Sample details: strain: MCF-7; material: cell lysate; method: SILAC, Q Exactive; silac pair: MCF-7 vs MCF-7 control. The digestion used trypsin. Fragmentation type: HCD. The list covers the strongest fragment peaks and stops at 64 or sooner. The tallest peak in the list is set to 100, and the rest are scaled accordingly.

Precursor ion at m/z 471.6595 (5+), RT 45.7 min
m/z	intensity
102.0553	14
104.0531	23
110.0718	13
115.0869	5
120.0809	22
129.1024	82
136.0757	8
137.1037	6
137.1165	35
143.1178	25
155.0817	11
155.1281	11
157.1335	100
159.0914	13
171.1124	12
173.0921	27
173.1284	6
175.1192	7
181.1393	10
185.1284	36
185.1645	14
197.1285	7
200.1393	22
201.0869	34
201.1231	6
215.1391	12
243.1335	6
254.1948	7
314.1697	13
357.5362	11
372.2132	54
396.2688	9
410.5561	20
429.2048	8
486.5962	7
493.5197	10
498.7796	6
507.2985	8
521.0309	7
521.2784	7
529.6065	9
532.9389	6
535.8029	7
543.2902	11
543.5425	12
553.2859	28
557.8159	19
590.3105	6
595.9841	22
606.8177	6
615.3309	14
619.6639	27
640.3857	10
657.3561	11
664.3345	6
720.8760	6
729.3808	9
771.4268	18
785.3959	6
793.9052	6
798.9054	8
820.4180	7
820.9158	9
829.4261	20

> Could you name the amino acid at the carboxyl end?
R, arginine.

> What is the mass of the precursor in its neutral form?
It comes to 2353.261 Da, via (m/z − 1.00728) × 5.

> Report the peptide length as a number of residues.
21 residues in total.

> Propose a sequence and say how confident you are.
#1 ALAEIAKAELDDTPMRGRQLR [99%]

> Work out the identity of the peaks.
175.1192: y1 +R; 557.8159: y9^2+; 372.2132: y9^3+; 615.3309: y10^2+ +D; 410.5561: y10^3+; 729.3808: y12^2+ +LD; 486.5962: y12^3+; 793.9052: y13^2+ +E; 529.6065: y13^3+; 829.4261: y14^2+ +A; 553.2859: y14^3+; 595.9841: y15^3+ +K; 619.6639: y16^3+ +A; 657.3561: y17^3+ +I; 185.1284: b2 +AL; 785.3959: b15^2+; 498.7796: y8-NH3^2+; 606.8177: y10-NH3^2+; 664.3345: y11-NH3^2+; 720.8760: y12-NH3^2+; 820.4180: y14-H2O^2+; 820.9158: y14-NH3^2+; 157.1335: a2; 173.0921: int(AE-CO); 200.1393: int(AK); 201.0869: int(AE); 215.1391: int(EI-CO); 243.1335: int(EI); 314.1697: int(LAE); 102.0553: immonium E; 104.0531: immonium M